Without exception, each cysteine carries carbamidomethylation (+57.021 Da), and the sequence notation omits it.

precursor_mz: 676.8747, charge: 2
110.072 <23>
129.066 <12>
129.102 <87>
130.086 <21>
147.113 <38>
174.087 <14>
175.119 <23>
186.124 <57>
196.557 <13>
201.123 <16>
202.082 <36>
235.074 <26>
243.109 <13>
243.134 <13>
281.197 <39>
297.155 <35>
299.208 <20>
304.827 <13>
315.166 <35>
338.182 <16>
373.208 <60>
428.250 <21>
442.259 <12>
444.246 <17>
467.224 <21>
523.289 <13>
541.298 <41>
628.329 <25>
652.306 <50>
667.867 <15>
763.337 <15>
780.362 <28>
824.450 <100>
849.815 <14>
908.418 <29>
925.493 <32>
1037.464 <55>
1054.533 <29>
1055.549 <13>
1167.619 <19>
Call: GKLETPVSPAPEK (confidence 99%)
Modifications: none
Monoisotopic mass: 1351.7347 Da
Error: +0.1 ppm
Backbone bonds with an ion: 9 of 12
Assigned peaks: y1 +K at 147.113; y3 +PE at 373.208; y4 +A at 444.246; y5 +P at 541.298; y6 +S at 628.329; y8 +PV at 824.450; y9 +T at 925.493; y10 +E at 1054.533; y11 +L at 1167.619; b2 +GK at 186.124; b3 +L at 299.208; b4 +E at 428.250; y1-H2O at 129.102; y1-NH3 at 130.086; y5-H2O at 523.289; b3-H2O at 281.197; precursor-H2O^2 at 667.867; LE internal at 243.134
Probable second peptide in the scan: NSIEQQGQEYR (2+), giving y1 at 175.119; b2 at 202.082; b3 at 315.166; y2 at 338.182; y3 at 467.224; y5 at 652.306; y6 at 780.362; y7 at 908.418; y8 at 1037.464

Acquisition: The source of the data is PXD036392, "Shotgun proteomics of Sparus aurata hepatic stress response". The sample was obtained from Sparus aurata. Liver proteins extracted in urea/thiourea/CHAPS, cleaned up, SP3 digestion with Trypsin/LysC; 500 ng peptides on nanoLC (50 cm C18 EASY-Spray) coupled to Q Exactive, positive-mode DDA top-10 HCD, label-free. Peptides were produced with trypsin as the protease. MS instrument: Q Exactive.